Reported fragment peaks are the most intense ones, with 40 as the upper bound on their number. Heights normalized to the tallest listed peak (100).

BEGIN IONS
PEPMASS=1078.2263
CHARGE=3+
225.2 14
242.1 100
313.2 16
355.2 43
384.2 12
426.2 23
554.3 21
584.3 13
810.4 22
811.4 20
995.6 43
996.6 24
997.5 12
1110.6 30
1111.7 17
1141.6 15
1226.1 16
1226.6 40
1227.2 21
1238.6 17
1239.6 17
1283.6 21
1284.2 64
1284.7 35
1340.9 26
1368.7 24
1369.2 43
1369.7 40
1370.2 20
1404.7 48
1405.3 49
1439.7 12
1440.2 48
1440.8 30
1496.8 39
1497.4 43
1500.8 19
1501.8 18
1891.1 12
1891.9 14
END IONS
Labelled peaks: y5 584.3, y7 +PE 810.4, y10 +N[+0.9840]GQ 1110.6, y11 +K 1238.6, y13 +YV 1500.8, y16 +QFD 1891.1, y21(2+) 1226.1, y22(2+) +D 1283.6, y24(2+) +GI 1368.7, y26(2+) +AA 1439.7, b2 +IQ 242.1, b3 +L 355.2, b4 +A 426.2, b6 +AG 554.3, b2-NH3 225.2, y9 or y17(2+) 995.6, y10 isotope 1111.7, y13 isotope 1501.8, y16 isotope 1891.9
Likeliest peptide: IQLAAGIDGIQYVQFDYVKN[+0.9840]GQPEQAPLR
How sure: medium
Other possibilities: IQLAAGIDGIQYVQFDYVKNGQ[+0.9840]PEQAPLR (very low)
These differ only in where the modification sits.
Neutral mass: 3231.657 Da

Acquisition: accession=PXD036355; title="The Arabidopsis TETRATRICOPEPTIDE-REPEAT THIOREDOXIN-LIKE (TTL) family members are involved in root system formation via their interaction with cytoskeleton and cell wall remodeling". This one is from Arabidopsis thaliana. The sample: material: seedlings (2-week-old); extract: anti-GFP immunoprecipitate. Proteolytic enzyme: trypsin. Measurements were performed with Orbitrap Fusion as the instrument. Low-resolution MS/MS; allow 0.5 m/z on fragment masses.